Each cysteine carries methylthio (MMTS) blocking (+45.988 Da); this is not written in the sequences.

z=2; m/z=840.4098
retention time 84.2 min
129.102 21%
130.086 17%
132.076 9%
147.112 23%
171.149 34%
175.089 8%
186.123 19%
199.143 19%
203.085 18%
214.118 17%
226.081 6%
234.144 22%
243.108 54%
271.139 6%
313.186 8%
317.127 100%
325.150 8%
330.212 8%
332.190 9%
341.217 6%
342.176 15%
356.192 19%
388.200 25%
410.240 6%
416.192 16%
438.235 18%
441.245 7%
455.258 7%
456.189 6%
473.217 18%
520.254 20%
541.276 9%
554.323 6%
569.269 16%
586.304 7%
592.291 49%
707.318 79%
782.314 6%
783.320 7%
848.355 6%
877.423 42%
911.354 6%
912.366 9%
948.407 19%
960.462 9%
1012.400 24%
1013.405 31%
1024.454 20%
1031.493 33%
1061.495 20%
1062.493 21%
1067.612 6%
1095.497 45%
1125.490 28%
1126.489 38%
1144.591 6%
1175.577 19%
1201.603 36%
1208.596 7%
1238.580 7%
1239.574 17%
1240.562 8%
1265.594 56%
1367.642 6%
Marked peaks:
| m/z | ion |
|---|---|
| 147.112 | y1 +K |
| 234.144 | y2 +S |
| 592.291 | y6 |
| 203.085 | b2 +MA |
| 317.127 | b3 +N |
| 416.192 | b4 +V |
| 473.217 | b5 +G |
| 586.304 | b6 +I |
| 129.102 | y1-18 |
| 130.086 | y1-17 |
| 456.189 | b5-17 |
| 569.269 | b6-17 |
| 175.089 | a2 |
| 388.200 | a4 |
| 271.139 | int. NVG |
| 341.217 | int. VGIA |
| 342.176 | int. ANVG |
ID: MANVGIAM[Oxidation]GINGSDVSK - 95%
Elemental formula: C68H118N20O25S2; Monoisotopic mass: 1678.8018 Da; Matched intensity: 29%; Backbone bonds with an ion: 8 of 16; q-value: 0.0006; Measured neutral mass: 1678.805 Da; Stretches of unproven order: M1-A2, A7-N11, G12-V15

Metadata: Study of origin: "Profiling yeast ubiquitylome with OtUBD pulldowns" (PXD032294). Sample origin: Saccharomyces cerevisiae. Yeast grown in YPD to mid-log phase and lysed by cryogrinding with NEM. Lysate was native or urea-denatured, then pulled down with OtUBD or control resin and eluted with glycine pH 2.5. Proteins were MMTS-alkylated, trypsin-digested and analysed by LC-MS/MS on a Q Exactive. The sample: material: whole cell lysate, affinity pulldown eluate; medium: YPD; time: mid-exponential phase. Protease for the digest: trypsin. Mass spectrometer used: Q Exactive.